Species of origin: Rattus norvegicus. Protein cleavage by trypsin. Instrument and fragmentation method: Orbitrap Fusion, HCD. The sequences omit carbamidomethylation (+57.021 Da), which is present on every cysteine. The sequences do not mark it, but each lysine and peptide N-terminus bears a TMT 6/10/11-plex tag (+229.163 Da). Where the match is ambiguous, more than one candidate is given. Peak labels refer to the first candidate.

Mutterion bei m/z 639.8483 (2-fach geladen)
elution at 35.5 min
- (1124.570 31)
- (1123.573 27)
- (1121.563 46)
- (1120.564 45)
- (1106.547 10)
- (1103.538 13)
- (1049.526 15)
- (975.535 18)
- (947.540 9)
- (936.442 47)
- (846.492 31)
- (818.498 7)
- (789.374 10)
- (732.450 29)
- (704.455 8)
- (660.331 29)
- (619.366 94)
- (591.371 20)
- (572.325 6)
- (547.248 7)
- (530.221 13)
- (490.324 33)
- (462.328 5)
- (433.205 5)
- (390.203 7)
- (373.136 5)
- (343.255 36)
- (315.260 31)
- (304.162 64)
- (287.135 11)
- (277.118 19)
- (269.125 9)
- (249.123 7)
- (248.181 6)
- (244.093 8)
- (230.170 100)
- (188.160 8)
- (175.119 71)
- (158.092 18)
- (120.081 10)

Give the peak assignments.
  175.119 y1
  304.162 y2
  433.205 y3
  547.248 y4
  660.331 y5
  789.374 y6
  936.442 y7
  343.255 b1
  490.324 b2
  619.366 b3
  732.450 b4
  846.492 b5
  975.535 b6
  158.092 y1-17
  287.135 y2-17
  530.221 y4-17
  315.260 a1
  462.328 a2
  591.371 a3
  704.455 a4
  818.498 a5
  947.540 a6
  244.093 internal-NE
  249.123 internal-FE-28
  277.118 internal-FE
  373.136 internal-NEE
  390.203 internal-FEI
  120.081 imm F
  230.170 intact tag

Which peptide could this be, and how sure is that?
IFEINEER (very high, 99%)

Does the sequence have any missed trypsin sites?
It has none.

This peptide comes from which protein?
Melanoma inhibitory activity protein 2 (Mia2, A0A8I5ZSK4), residues 800 to 807.

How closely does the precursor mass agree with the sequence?
Error in ppm: +0.1 (calculated m/z 639.8482).